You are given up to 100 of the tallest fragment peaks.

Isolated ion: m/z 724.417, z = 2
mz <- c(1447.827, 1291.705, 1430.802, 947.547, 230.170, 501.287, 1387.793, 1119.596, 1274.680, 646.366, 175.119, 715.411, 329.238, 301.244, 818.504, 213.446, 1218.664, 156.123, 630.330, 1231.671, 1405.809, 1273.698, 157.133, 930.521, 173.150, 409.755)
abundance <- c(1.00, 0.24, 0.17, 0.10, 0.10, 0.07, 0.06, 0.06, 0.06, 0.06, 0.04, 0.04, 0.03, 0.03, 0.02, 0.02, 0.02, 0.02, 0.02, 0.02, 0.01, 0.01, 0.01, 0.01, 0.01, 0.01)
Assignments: 175.119 y1 +R, 818.504 y5, 409.755 y5^2, 947.547 y6 +E, 1119.596 y8 +GD, 329.238 b1 +(+229.16)-V, 501.287 b3 +GD, 630.330 b4 +E, 930.521 y6-NH3, 301.244 a1, 715.411 prec-H2O^2, 1447.827 prec, 230.170 cleaved tag
Proposed sequence: (+229.16)-VGDEAQSK(+229.16)R
Conf.: very strong, 99%
Modifications: a TMT 6/10/11-plex tag on the N-terminus and a TMT 6/10/11-plex tag on K8
Cleavages seen: 4 of 8
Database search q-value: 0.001
Neutral mass: 1446.819 Da
Order not fixed by the main ion series: G2-D3, A5-K8

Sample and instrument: The sample under study is from Homo sapiens. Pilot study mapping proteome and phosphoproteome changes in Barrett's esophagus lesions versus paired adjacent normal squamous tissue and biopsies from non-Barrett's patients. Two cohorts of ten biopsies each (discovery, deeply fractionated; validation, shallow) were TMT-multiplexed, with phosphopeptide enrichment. Recorded for this sample: material: esophageal biopsy; multiplexed: Barrett's esophagus, paired adjacent normal and non-Barrett's control biopsies. The sample was digested using trypsin. MS used: Q Exactive HF-X. Where isotope peaks gave a fragment's charge, it was converted to its singly charged m/z.